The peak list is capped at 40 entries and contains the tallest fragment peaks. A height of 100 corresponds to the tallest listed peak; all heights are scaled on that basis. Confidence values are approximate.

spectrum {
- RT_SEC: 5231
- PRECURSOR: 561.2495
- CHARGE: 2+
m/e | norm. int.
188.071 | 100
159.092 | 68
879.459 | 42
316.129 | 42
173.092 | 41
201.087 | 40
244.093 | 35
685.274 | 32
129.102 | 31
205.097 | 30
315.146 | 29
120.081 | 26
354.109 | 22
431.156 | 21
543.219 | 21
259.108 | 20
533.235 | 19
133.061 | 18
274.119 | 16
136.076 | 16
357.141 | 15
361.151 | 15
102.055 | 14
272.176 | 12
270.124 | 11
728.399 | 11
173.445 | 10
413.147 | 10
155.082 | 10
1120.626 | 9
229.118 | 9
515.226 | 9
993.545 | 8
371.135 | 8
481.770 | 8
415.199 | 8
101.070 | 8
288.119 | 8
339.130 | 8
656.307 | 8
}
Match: AESSWIDQW
Conf.: fairly confident, 90%
Could also be: nothing close
Modified residues: none; Molecular formula: C51H68N12O17; Error: +1.7 ppm; Matched intensity: 42%; Protein's organism: Homo sapiens; Precursor neutral mass: 1120.484 Da; Residues whose order the peaks leave open: A1-E2, S4-Q8
Peak assignments: 205.097: y1; 201.087: b2; 288.119: b3; 315.146: y2-H2O; 316.129: y2-NH3; 431.156: y3-NH3; 357.141: b4-H2O; 543.219: b5-H2O; 656.307: b6-H2O; 173.092: a2; 361.151: internal SSW; 415.199: internal WID; 101.070: imm. Q; 102.055: imm. E; 159.092: imm. W

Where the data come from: The sample comes from Homo sapiens. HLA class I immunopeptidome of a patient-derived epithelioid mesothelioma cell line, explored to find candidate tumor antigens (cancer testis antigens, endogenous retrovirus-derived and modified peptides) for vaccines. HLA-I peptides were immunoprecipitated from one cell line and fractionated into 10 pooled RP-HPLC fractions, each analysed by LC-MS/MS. The spectra come from peptides that were not subjected to protease digestion. MS used: Orbitrap Fusion.